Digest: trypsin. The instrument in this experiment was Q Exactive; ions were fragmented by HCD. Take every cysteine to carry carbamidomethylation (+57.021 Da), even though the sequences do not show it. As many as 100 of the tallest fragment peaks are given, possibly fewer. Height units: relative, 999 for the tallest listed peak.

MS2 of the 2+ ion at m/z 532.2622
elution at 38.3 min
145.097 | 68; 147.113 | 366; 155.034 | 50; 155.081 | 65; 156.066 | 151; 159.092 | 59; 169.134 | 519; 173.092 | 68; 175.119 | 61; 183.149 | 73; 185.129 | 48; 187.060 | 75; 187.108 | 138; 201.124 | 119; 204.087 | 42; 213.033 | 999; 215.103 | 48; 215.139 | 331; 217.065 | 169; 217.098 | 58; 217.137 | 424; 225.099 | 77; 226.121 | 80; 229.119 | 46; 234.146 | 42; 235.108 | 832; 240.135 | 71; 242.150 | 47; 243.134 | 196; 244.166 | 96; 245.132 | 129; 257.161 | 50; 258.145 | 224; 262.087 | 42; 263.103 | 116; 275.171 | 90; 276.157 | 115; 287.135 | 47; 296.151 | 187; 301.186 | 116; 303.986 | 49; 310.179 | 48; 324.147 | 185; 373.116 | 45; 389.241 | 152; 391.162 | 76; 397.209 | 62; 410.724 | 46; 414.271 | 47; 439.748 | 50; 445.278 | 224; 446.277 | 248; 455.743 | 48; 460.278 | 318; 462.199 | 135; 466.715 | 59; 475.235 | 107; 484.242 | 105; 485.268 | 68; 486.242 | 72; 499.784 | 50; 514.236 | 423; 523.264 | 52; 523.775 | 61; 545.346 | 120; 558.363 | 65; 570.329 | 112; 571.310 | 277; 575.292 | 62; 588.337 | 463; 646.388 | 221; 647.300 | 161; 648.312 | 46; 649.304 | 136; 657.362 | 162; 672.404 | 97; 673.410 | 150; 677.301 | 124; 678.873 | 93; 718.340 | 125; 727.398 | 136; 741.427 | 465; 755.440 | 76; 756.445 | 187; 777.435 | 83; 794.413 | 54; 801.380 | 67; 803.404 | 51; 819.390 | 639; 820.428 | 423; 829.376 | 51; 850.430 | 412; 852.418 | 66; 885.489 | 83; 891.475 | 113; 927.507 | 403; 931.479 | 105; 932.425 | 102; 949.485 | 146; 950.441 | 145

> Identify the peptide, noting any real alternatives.
LMTAYSSYK - very high, 99%

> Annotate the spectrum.
819.390 = y_7, 217.137 = a_2, 147.113 = y_1, 647.300 = y_5, 649.304 = b_6-H2O, 245.132 = b_2, 718.340 = y_6, 484.242 = y_4, 932.425 = y_8-H2O, 801.380 = y_7-H2O, 397.209 = y_3, 466.715 = y_8-H2O++, 310.179 = y_2

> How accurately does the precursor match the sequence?
Calc. m/z 532.2601, error +4.0 ppm.

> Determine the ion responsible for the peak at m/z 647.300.
m/z 647.300 is identified as y_5, representing the last 5 residues (YSSYK), charge 1+.